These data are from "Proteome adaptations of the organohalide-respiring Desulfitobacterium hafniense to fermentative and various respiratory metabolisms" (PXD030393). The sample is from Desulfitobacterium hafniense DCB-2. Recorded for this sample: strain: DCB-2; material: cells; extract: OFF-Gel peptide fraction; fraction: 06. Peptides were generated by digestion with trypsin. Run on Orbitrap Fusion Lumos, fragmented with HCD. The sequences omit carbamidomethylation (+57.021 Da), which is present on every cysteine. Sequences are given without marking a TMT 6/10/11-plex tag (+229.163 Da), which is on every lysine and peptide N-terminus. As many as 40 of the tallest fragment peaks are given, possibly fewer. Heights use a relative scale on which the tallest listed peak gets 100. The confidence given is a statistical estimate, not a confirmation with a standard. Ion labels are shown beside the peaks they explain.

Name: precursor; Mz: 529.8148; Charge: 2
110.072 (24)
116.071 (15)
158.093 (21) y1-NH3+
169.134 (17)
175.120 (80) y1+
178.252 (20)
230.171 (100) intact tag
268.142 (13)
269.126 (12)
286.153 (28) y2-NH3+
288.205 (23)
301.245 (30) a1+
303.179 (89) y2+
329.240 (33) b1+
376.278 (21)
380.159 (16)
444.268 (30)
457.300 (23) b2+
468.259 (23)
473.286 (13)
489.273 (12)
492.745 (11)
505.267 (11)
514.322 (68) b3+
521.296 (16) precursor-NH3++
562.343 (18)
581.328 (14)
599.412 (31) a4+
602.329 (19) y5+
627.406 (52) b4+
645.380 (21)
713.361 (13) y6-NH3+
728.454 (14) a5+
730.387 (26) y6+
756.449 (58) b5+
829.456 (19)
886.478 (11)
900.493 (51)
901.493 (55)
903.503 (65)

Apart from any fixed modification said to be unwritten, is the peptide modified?
Negative.

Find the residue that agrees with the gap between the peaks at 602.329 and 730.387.
Spacing 128.058 -> glutamine (Q), residue mass 128.059.

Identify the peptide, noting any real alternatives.
VQGIEQR
Posterior probability: 99%

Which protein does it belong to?
t-SNARE coiled-coil homology domain-containing protein (Dhaf_4211, B8FTX6), residues 32 to 38.

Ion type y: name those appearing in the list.
y1, y2, y5 and y6.